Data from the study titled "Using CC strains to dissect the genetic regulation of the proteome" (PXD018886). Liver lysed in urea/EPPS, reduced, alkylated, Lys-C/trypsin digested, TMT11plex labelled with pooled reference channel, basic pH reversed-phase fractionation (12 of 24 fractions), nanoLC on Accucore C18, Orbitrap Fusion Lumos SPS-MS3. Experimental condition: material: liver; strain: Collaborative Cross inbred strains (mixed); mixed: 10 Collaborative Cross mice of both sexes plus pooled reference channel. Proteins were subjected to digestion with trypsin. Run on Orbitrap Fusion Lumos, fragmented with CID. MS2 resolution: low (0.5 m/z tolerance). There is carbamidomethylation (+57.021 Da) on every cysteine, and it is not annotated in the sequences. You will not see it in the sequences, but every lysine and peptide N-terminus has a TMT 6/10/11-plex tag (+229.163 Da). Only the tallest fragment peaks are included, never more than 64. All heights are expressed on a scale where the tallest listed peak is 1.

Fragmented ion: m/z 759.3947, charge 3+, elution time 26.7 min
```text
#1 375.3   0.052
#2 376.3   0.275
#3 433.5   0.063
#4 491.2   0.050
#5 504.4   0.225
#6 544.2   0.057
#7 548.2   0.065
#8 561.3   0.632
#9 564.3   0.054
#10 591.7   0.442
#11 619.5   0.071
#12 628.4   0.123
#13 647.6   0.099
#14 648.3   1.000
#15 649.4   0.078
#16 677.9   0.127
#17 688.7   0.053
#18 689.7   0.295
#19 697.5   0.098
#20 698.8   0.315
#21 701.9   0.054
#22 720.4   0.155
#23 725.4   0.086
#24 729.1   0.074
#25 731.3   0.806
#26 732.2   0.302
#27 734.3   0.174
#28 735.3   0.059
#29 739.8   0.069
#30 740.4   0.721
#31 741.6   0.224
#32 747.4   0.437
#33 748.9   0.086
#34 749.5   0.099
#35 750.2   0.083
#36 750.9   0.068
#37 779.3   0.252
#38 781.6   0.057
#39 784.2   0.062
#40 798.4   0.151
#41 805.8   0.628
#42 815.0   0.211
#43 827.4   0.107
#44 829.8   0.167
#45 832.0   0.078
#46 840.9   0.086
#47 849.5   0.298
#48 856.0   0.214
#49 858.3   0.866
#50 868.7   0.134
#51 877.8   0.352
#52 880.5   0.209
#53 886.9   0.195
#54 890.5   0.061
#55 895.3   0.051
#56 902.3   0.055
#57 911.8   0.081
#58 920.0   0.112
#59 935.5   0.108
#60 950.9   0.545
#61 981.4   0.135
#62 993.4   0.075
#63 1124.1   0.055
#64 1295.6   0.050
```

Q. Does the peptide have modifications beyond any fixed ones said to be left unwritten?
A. No, none to report.

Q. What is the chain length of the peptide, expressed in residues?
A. It has 16 residues.

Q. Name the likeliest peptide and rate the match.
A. HIMSEPEEITTMSGQK
Conf.: 99%
Could also be: none in contention

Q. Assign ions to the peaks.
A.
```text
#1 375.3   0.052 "unknown"
#2 376.3   0.275 "y1"
#3 433.5   0.063 "unknown"
#4 491.2   0.050 "y7++"
#5 504.4   0.225 "y2"
#6 544.2   0.057 "unknown"
#7 548.2   0.065 "unknown"
#8 561.3   0.632 "y3"
#9 564.3   0.054 "unknown"
#10 591.7   0.442 "b8++"
#11 619.5   0.071 "unknown"
#12 628.4   0.123 "unknown"
#13 647.6   0.099 "unknown"
#14 648.3   1.000 "y4"
#15 649.4   0.078 "y4 isotope"
#16 677.9   0.127 "unknown"
#17 688.7   0.053 "unknown"
#18 689.7   0.295 "unknown"
#19 697.5   0.098 "unknown"
#20 698.8   0.315 "b10++"
#21 701.9   0.054 "unknown"
#22 720.4   0.155 "unknown"
#23 725.4   0.086 "y11++"
#24 729.1   0.074 "unknown"
#25 731.3   0.806 "unknown"
#26 732.2   0.302 "unknown"
#27 734.3   0.174 "unknown"
#28 735.3   0.059 "unknown"
#29 739.8   0.069 "unknown"
#30 740.4   0.721 "b11-H2O++"
#31 741.6   0.224 "unknown"
#32 747.4   0.437 "unknown"
#33 748.9   0.086 "unknown"
#34 749.5   0.099 "b11++"
#35 750.2   0.083 "unknown"
#36 750.9   0.068 "unknown"
#37 779.3   0.252 "y5"
#38 781.6   0.057 "unknown"
#39 784.2   0.062 "unknown"
#40 798.4   0.151 "unknown"
#41 805.8   0.628 "b12-H2O++"
#42 815.0   0.211 "b12++"
#43 827.4   0.107 "b5"
#44 829.8   0.167 "unknown"
#45 832.0   0.078 "unknown"
#46 840.9   0.086 "unknown"
#47 849.5   0.298 "b13-H2O++"
#48 856.0   0.214 "unknown"
#49 858.3   0.866 "b13++"
#50 868.7   0.134 "unknown"
#51 877.8   0.352 "b14-H2O++"
#52 880.5   0.209 "y6"
#53 886.9   0.195 "b14++"
#54 890.5   0.061 "unknown"
#55 895.3   0.051 "unknown"
#56 902.3   0.055 "unknown"
#57 911.8   0.081 "unknown"
#58 920.0   0.112 "unknown"
#59 935.5   0.108 "unknown"
#60 950.9   0.545 "b15++"
#61 981.4   0.135 "y7"
#62 993.4   0.075 "unknown"
#63 1124.1   0.055 "unknown"
#64 1295.6   0.050 "b9"
```

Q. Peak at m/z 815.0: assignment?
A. Assignment for m/z 815.0: b12++, i.e. the first 12 residues (HIMSEPEEITTM), charge 2+.

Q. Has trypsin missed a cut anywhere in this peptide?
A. None.